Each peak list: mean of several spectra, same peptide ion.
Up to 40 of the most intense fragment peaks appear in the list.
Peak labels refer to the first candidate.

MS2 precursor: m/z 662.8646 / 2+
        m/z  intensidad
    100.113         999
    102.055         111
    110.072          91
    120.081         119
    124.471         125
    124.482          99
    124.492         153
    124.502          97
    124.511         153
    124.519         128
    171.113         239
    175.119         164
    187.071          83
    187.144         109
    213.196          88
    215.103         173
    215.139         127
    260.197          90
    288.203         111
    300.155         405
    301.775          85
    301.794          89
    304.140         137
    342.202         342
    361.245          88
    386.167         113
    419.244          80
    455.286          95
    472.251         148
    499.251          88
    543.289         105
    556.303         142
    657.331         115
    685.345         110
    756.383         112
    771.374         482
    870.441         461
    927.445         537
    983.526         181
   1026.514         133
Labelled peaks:
  472.251 y6
  543.289 y7 +A
  657.331 y8 +N
  771.374 y9 +N
  870.441 y10 +V
  983.526 y11 +L
  215.103 b2 +VD
  342.202 b3 +I[+14.0157]
  455.286 b4 +L
Peptide call: VDI[+14.0157]LVNNAGGGGPK, probability 0.99
Theoretical neutral mass: 1323.7147 Da | Organism: Escherichia coli | Residues the ladder does not order: V1-D2, G9-K14

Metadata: This one is from Escherichia coli. The technique used to fragment the peptides was HCD.